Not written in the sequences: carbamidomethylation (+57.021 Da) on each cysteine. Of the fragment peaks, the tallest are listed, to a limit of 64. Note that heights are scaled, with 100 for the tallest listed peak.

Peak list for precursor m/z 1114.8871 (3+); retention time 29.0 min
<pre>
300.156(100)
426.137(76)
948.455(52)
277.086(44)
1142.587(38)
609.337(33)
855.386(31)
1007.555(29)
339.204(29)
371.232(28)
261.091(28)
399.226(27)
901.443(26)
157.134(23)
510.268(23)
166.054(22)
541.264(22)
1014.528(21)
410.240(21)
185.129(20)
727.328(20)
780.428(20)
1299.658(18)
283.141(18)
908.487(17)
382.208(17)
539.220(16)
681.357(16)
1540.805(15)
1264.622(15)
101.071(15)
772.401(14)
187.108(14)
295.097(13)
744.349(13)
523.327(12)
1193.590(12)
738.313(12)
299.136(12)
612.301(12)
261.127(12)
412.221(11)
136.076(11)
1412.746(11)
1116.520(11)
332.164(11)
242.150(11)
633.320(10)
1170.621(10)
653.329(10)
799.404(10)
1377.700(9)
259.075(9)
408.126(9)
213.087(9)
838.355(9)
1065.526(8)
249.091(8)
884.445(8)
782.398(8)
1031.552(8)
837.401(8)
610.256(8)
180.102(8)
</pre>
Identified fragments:
* 101.071 = imm(Q)
* 136.076 = imm(Y)
* 157.134 = a2
* 166.054 = y1
* 185.129 = b2
* 242.150 = int. LQ
* 261.091 = int. ME
* 277.086 = y2-H2O
* 283.141 = int. PGQ
* 295.097 = y2
* 299.136 = int. PSN
* 300.156 = b3
* 339.204 = int. LQP
* 371.232 = a4
* 382.208 = int. VPGQ
* 399.226 = b4
* 408.126 = y3-H2O
* 410.240 = int. PLQA
* 412.221 = int. PSNL
* 426.137 = y3
* 510.268 = int. PGQVQ
* 523.327 = int. PLQAI
* 539.220 = y4
* 541.264 = int. PSNLE
* 609.337 = int. PGQVQV
* 610.256 = y5
* 612.301 = int. PSNLEA
* 681.357 = b7
* 738.313 = y6
* 780.428 = b8
* 908.487 = b9
* 948.455 = y8
* 1007.555 = b10
* 1170.621 = b11
* 1299.658 = b12
* 1412.746 = b13
* 1540.805 = b14
ID: AIDVPGQVQVYELQPSNLEADQPLQAIMEM(+15.99)
Match confidence: very likely, 90%
Monoisotopic mass: 3341.6159 Da; Mass error: +7.0 ppm; Matched intensity: 70%; Bond coverage: 18 of 29; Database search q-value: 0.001; Neutral mass: 3341.639 Da; Specificity: one end was not made by the enzyme

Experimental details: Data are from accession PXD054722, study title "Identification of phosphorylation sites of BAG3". Species sampled: Homo sapiens. Experimental condition: strain: HEK293; material: cells; genotype: BAG3-FLAG + CaMKIIδ(D-S)-Myc overexpression; extract: anti-FLAG immunoprecipitate, BAG3 gel band, trypsin digest. The digesting enzyme was trypsin. MS2 spectra: HCD, acquired on Q Exactive.